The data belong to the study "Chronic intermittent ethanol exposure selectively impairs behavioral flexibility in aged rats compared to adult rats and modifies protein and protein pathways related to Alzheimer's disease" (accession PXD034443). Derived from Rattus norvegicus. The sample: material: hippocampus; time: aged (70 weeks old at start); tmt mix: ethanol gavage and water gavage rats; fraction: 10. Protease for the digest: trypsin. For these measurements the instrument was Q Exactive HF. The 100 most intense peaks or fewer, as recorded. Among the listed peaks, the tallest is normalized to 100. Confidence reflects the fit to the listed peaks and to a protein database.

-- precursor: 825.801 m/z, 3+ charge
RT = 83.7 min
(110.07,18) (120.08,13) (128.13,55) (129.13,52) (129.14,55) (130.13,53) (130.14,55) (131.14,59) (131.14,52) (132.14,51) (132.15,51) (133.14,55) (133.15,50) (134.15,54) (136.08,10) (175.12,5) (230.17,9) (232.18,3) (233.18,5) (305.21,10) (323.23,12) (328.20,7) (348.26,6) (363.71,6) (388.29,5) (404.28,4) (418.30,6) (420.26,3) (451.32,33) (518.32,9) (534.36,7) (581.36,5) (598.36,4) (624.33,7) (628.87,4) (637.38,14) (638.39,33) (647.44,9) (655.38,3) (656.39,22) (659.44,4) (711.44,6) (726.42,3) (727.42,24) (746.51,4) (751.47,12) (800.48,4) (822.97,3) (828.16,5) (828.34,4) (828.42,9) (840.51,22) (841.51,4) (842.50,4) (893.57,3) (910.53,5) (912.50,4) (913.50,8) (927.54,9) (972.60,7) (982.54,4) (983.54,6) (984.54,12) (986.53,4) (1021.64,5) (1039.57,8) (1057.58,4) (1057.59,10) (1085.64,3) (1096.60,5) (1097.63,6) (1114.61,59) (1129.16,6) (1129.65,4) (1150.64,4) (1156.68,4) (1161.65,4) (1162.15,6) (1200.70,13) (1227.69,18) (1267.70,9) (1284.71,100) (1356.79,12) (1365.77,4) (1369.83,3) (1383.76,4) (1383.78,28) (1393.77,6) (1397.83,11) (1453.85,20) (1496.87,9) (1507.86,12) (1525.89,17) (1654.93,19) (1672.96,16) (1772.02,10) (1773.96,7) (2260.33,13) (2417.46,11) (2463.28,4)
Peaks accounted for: 110.07 immonium H, 128.13 tag reporter, 129.13 tag reporter, 129.14 tag reporter, 130.13 tag reporter, 130.14 tag reporter, 131.14 tag reporter, 131.14 tag reporter, 132.14 tag reporter, 132.15 tag reporter, 133.14 tag reporter, 133.15 tag reporter, 134.15 tag reporter, 305.21 whole tag, 328.20 b3²⁺, 363.71 b4²⁺, 404.28 b1, 420.26 b5²⁺, 451.32 y1, 518.32 b2, 637.38 y3, 655.38 b3, 726.42 b4
Match: (tmtpro)-VNHALSEGLGVIAC(cam)IGEK(tmtpro)
Reliability: strong
Formula: C96[13C]14H185N25[15N]4O32S
Calculated mass: 2474.3812 Da
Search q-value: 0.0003
Observed mass: 2474.381 Da
Order not fixed by the main ion series: S6-I15, G16-E17